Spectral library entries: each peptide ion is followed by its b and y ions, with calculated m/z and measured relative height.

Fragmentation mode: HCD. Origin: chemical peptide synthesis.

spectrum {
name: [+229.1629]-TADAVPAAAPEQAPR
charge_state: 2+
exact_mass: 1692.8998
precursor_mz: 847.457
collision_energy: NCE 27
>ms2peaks
• 687.387 | 999 "b5"
• 1007.527 | 759 "y10"
• 517.282 | 649 "b3"
• 588.319 | 340 "b4"
• 1177.632 | 240 "y12"
• 471.267 | 140 "y4"
• 331.218 | 130 "b1"
• 997.552 | 110 "b9"
• 697.363 | 100 "y6"
• 402.255 | 90 "b2"
• 839.437 | 70 "y8"
• 272.172 | 60 "y2"
• 768.400 | 60 "y7"
• 926.514 | 60 "b8"
• 589.320 | 50 "y12 2+"
• 1106.595 | 50 "y11"
• 343.209 | 40 "y3"
• 855.477 | 40 "b7"
• 1223.647 | 40 "b11"
• 1292.659 | 40 "y13"
• 1363.696 | 30 "y14"
• 175.119 | 20 "y1"
• 784.440 | 20 "b6"
• 910.474 | 20 "y9"
• 1422.743 | 10 "b13"
}

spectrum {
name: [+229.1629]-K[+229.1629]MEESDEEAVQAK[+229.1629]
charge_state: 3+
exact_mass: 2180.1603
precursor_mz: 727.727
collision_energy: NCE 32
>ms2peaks
• 754.371 | 999 "b9 2+"
• 718.853 | 879 "b8 2+"
• 589.810 | 569 "b6 2+"
• 575.371 | 539 "y3"
• 447.313 | 410 "y2"
• 803.905 | 380 "b10 2+"
• 654.331 | 320 "b7 2+"
• 674.440 | 250 "y4"
• 376.276 | 230 "y1"
• 745.477 | 180 "y5"
• 867.935 | 180 "b11 2+"
• 488.781 | 120 "b4 2+"
• 1003.562 | 120 "y7"
• 424.259 | 90 "b3 2+"
• 874.520 | 90 "y6"
• 1507.735 | 60 "b9"
• 903.453 | 50 "b12 2+"
• 1436.698 | 50 "b8"
• 532.297 | 40 "b5 2+"
• 1178.613 | 40 "b6"
• 1606.803 | 40 "b10"
• 288.189 | 30 "y3 2+"
• 359.738 | 30 "b2 2+"
• 1205.621 | 30 "y9"
• 294.218 | 20 "b1 2+"
• 337.724 | 20 "y4 2+"
• 587.428 | 20 "b1"
• 847.511 | 20 "b3"
• 1118.589 | 20 "y8"
• 1307.655 | 20 "b7"
• 1334.664 | 20 "y10"
• 1063.586 | 10 "b5"
}

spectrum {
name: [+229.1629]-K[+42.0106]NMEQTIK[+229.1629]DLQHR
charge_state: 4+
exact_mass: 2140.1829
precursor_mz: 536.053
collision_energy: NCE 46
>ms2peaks
• 514.319 | 999 "b2"
• 400.276 | 320 "b1"
• 175.119 | 270 "y1"
• 553.320 | 260 "y4"
• 645.359 | 160 "b3"
• 513.306 | 130 "y6 2+"
• 257.663 | 120 "b2 2+"
• 620.372 | 100 "y8 2+"
• 774.402 | 100 "b4"
• 569.848 | 90 "y7 2+"
• 312.178 | 70 "y2"
• 440.236 | 70 "y3"
• 668.347 | 40 "y5"
• 684.401 | 40 "y9 2+"
• 323.183 | 30 "b3 2+"
• 902.460 | 20 "b5"
• 200.642 | 10 "b1 2+"
• 748.923 | 10 "y10 2+"
}

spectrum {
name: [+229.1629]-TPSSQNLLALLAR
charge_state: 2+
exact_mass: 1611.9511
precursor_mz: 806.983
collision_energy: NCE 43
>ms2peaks
• 331.218 | 999 "b1"
• 1282.748 | 949 "y12"
• 175.119 | 789 "y1"
• 844.436 | 669 "b6"
• 957.520 | 270 "b7"
• 730.393 | 260 "b5"
• 543.361 | 240 "y5"
• 656.445 | 230 "y6"
• 1185.695 | 180 "y11"
• 1098.663 | 160 "y10"
• 246.156 | 150 "y2"
• 472.324 | 150 "y4"
• 515.303 | 150 "b3"
• 769.529 | 150 "y7"
• 359.240 | 140 "y3"
• 883.572 | 140 "y8"
• 1070.604 | 140 "b8"
• 1141.641 | 140 "b9"
• 602.335 | 130 "b4"
• 1011.631 | 80 "y9"
• 641.878 | 30 "y12 2+"
• 1254.725 | 30 "b10"
}

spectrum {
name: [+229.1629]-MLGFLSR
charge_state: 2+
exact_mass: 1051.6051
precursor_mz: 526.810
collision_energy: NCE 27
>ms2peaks
• 175.119 | 999 "y1"
• 791.469 | 579 "b5"
• 878.501 | 529 "b6"
• 678.385 | 519 "b4"
• 361.211 | 400 "b1"
• 692.409 | 400 "y6"
• 579.325 | 320 "y5"
• 474.295 | 240 "b2"
• 531.316 | 240 "b3"
• 375.235 | 80 "y3"
}